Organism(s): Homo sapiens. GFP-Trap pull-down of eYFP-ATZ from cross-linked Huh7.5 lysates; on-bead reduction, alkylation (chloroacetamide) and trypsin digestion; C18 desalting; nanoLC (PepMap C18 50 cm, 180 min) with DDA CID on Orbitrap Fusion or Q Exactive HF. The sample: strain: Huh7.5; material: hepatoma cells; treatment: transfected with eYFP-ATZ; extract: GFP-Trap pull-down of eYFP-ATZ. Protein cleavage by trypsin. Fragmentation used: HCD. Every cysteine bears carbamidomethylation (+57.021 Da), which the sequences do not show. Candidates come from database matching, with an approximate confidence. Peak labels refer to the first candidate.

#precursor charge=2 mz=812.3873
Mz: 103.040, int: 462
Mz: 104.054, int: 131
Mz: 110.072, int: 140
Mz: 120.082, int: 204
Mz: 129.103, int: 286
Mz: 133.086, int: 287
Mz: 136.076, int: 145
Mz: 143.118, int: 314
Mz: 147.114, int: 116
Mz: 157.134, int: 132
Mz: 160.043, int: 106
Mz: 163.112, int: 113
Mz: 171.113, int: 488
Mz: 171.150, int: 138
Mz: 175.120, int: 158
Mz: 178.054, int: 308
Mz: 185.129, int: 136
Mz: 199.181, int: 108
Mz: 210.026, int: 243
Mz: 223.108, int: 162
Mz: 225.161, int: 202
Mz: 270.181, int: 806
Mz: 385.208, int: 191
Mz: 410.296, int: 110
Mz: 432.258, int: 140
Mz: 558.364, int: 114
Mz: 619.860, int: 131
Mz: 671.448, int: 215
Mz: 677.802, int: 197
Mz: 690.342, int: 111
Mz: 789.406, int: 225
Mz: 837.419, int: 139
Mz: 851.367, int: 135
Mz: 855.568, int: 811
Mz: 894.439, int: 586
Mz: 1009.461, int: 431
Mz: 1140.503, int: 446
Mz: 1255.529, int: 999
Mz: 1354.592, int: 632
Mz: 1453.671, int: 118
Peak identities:
147.114: y1 +K
432.258: y3 +ER
690.342: y5 +EE
837.419: y6 +F
894.439: y7 +G
1009.461: y8 +D
1140.503: y9 +M
1255.529: y10 +D
1354.592: y11 +V
677.802: y11 2+
1453.671: y12 +V
171.113: b2 +GL
270.181: b3 +V
129.103: y1-H2O
143.118: a2
104.054: Imm-M
120.082: Imm-F
Match: GLVVDMDGFEEERK, 99%
Mass error: -0.6 ppm | Share of listed intensity explained: 56% | Cleavages seen: 10 of 13 | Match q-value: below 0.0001 | Source protein: Alanine--tRNA ligase, cytoplasmic (AARS1, P49588) | Location: 433-446 | Protein's organism: Homo sapiens | Neutral mass: 1622.760 Da